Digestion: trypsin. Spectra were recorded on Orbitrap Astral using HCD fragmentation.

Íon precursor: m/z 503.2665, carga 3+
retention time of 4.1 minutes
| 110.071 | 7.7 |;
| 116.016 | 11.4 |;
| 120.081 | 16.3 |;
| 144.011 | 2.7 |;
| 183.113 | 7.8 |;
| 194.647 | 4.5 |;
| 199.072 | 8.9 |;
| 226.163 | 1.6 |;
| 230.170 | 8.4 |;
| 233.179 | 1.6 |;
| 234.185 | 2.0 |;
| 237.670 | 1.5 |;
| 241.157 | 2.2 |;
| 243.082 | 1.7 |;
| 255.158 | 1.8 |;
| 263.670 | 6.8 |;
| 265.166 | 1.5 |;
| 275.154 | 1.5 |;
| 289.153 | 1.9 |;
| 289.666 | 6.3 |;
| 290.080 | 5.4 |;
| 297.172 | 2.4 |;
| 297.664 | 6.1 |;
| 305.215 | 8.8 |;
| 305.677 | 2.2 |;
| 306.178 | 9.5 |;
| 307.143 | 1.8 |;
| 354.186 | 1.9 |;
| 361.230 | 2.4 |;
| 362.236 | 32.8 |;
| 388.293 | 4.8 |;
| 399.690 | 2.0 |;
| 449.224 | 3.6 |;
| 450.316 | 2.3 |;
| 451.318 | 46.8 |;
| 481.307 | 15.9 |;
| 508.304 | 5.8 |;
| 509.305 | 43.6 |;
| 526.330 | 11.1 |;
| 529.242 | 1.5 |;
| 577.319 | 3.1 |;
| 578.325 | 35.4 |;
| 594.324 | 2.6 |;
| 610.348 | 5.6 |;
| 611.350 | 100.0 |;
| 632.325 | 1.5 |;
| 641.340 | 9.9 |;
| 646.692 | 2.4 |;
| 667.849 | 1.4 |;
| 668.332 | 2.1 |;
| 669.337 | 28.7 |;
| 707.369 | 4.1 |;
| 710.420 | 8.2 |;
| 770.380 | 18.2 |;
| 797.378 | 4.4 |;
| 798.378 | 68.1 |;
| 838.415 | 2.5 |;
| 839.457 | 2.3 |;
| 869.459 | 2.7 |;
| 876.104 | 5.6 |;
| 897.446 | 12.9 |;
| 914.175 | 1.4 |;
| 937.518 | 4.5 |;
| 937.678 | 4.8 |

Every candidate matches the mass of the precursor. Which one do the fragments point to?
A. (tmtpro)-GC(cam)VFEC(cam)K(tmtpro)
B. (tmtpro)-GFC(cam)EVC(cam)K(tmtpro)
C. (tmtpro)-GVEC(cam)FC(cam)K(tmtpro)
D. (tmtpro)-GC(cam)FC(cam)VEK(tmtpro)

B, namely (tmtpro)-GFC(cam)EVC(cam)K(tmtpro).

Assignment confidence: very strong, 99%
Assignments: 120.081: F immonium, 226.163: y1(2+), 290.080: C(cam)E internal, 297.664: y2-17(2+), 305.215: whole tag, 306.178: y2(2+), 362.236: b1, 451.318: y1, 481.307: a2, 509.305: b2, 594.324: y2-17, 611.350: y2, 641.340: a3, 669.337: b3, 710.420: y3, 770.380: a4, 798.378: b4, 839.457: y4, 897.446: b5